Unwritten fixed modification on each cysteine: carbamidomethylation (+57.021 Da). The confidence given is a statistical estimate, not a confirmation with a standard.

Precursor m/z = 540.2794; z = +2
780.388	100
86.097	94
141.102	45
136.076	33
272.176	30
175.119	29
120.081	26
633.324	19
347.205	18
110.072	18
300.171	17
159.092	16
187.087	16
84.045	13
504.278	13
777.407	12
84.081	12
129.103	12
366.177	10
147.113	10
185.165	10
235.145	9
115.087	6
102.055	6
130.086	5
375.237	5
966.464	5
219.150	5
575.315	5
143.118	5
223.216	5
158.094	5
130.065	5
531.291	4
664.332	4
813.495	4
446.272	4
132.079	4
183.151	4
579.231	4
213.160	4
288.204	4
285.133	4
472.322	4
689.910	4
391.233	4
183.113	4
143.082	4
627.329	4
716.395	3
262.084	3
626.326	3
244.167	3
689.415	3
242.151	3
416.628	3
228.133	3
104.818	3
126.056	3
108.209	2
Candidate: LWFEESLR
ID confidence: near certain
Molecular formula: C51H74N12O14
Bond coverage: 7 of 7
Protein's organism: Verticillium dahliae
Measured neutral mass: 1078.544 Da
Fragment annotation: 175.119 is y1, 288.204 is y2, 375.237 is y3, 504.278 is y4, 633.324 is y5, 780.388 is y6, 966.464 is y7, 300.171 is b2, 158.094 is y1-NH3, 272.176 is a2, 84.045 is E-H2O immonium, 86.097 is L/I immonium, 102.055 is E immonium, 120.081 is F immonium, 159.092 is W immonium

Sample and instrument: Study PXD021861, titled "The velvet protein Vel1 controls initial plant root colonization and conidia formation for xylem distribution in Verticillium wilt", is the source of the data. Species: Verticillium dahliae JR2. Recorded for this sample: strain: JR2; material: mycelium; medium: potato dextrose medium; time: 72 h growth; extract: GFP-Trap affinity pull-down. Proteins were subjected to digestion with trypsin. For these measurements the instrument was Q Exactive HF. Fragment peaks have been charge-reduced to 1+ wherever their charge could be determined.